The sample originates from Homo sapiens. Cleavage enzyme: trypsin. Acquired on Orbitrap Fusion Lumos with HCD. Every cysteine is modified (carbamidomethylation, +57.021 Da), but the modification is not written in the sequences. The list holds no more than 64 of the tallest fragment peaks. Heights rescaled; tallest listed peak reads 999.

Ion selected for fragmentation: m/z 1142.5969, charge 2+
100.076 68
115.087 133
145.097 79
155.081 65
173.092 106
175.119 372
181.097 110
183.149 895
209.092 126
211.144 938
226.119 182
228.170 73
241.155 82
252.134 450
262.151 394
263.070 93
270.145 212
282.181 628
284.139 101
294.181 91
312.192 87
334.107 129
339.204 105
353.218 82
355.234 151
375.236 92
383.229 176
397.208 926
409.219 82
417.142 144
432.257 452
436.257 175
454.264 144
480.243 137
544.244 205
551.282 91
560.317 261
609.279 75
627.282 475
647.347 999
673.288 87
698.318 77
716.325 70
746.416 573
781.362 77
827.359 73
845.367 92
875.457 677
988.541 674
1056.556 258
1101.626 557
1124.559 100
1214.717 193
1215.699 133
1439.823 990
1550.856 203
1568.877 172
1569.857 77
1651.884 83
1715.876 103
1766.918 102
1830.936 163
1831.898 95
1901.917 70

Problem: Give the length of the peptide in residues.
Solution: 21 amino acid residues.

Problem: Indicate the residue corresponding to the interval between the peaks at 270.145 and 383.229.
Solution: A difference of 113.084 is observed; it matches leucine or isoleucine (L/I), residue mass 113.084.

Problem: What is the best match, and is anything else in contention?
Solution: ATPLADM(ox)T(fo)PQLLLEVSQGLSR (90%)

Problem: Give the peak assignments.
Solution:
- 175.119: y1
- 262.151: y2
- 375.236: y3
- 432.257: y4
- 560.317: y5
- 647.347: y6
- 746.416: y7
- 875.457: y8
- 988.541: y9
- 1101.626: y10
- 1214.717: y11
- 1439.823: y13
- 1568.877: y14
- 1830.936: y16
- 1056.556: y19++
- 173.092: b2
- 270.145: b3
- 383.229: b4
- 454.264: b5
- 716.325: b7
- 845.367: b8
- 1550.856: y14-H2O
- 1766.918: y16-CH4SO
- 155.081: b2-H2O
- 252.134: b3-H2O
- 436.257: b5-H2O
- 551.282: b6-H2O
- 698.318: b7-H2O
- 827.359: b8-H2O
- 145.097: a2
- 355.234: a4
- 183.149: int PL-CO
- 211.144: int PL
- 226.119: int PQ
- 263.070: int DM(ox)
- 282.181: int PLA
- 294.181: int TPL-H2O
- 312.192: int TPL
- 334.107: int ADM(ox)
- 339.204: int PQL
- 397.208: int PLAD
- 544.244: int PLADM(ox)
- 673.288: int PLADM(ox)T(fo)

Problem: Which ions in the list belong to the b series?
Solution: b2, b3, b4, b5, b7 and b8.

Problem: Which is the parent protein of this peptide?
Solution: Talin rod domain-containing protein 1 (TLNRD1, Q9H1K6), residues 169 to 189.